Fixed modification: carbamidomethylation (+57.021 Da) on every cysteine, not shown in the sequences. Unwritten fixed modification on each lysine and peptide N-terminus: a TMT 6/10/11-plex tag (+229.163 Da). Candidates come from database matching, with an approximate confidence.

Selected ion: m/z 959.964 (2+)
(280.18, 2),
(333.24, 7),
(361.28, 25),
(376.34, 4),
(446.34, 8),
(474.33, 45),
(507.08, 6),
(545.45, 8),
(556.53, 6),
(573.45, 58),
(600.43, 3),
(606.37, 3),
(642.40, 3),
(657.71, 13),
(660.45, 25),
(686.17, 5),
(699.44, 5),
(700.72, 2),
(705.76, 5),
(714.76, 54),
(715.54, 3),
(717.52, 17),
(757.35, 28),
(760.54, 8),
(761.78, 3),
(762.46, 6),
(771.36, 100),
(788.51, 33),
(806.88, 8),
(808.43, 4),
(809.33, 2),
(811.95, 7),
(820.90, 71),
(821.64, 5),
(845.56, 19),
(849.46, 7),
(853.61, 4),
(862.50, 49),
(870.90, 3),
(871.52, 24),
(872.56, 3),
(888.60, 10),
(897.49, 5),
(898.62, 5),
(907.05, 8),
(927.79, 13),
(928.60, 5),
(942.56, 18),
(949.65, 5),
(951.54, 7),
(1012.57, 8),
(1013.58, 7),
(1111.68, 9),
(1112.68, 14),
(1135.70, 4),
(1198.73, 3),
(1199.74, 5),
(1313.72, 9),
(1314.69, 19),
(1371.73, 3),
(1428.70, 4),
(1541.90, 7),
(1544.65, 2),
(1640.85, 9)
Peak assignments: 280.18 [y2]; 361.28 [y3-H2O]; 474.33 [y4-H2O]; 606.37 [y6]; 657.71 [b10++]; 714.76 [b12++]; 760.54 [b5]; 771.36 [b13++]; 808.43 [y8]; 809.33 [y8 13C]; 820.90 [b14++]; 897.49 [b6]; 1012.57 [b7]; 1111.68 [b8]; 1198.73 [b9]; 1313.72 [b10]
Top candidate: LLCSGHDVSDGGLVTC
Estimated confidence: 99%
Not ruled out: -
Monoisotopic mass: 1917.9127 Da; Bonds covered: 9 of 15; From protein: Phosphoribosylformylglycinamidine synthase (PFAS, O15067); Residues: 903-918; Organism: Homo sapiens

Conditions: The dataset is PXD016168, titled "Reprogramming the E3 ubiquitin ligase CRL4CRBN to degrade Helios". The sample was prepared from Homo sapiens. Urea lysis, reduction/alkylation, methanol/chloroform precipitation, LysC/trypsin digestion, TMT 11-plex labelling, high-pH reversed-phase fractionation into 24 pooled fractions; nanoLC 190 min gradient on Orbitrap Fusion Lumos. Sample conditions: run type: fraction series; strain: Jurkat; material: cells; health: T-cell acute lymphoblastic leukemia cell line; time: 4 hours; tmt channels: vehicle (DMSO) x3, ALV1 1 µM, ALV2 1 µM; fraction: 14. Enzyme used for proteolysis: trypsin. The spectra come from Orbitrap Fusion Lumos, and fragmentation was by CID. The fragment scans are low resolution (about ±0.5 m/z).